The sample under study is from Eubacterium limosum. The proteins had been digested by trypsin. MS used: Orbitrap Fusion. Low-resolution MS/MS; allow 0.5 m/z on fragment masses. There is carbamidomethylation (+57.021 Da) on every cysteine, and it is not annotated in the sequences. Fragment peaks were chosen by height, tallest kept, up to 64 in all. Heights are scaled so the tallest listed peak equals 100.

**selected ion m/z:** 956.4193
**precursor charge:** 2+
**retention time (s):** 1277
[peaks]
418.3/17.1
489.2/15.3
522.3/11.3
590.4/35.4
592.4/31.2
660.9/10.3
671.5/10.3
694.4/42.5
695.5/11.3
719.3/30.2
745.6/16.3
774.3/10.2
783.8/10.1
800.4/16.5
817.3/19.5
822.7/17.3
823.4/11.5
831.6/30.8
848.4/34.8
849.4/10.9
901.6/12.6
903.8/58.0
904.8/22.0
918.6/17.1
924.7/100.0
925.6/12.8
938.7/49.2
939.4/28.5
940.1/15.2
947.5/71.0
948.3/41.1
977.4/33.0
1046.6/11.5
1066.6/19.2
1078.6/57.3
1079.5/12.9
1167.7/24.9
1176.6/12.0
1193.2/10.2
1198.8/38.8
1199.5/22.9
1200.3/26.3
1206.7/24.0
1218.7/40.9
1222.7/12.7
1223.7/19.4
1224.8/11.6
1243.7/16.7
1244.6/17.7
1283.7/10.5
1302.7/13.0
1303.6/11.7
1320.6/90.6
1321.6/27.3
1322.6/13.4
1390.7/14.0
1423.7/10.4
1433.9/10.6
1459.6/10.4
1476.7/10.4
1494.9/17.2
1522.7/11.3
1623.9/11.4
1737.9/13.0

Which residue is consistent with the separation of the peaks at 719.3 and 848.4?
Delta = 129.1; match: glutamate (E) (residue mass 129.0).

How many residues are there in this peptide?
Residue count: 16.

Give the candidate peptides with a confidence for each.
SYNNLNQTEEETAENR
Est. probability: 0.99

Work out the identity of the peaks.
  1320.6 y11
  947.5 parent-H2O^2
  1078.6 y9
  590.4 y5
  848.4 y7
  977.4 y8
  592.4 b5
  831.6 y14^2
  719.3 y6
  1321.6 y11 M+1
  1206.7 y10
  817.3 b7-NH3
  1494.9 b13
  418.3 y3
  489.2 y4
  1737.9 b15
  1302.7 y11-H2O
  1079.5 y9 M+1
  1176.6 b10-NH3
  1303.6 y11-H2O M+1
  1046.6 b9-H2O
  1623.9 b14
  849.4 y7 M+1
  1433.9 y12
  1476.7 b13-H2O
  1423.7 b12
  660.9 y11^2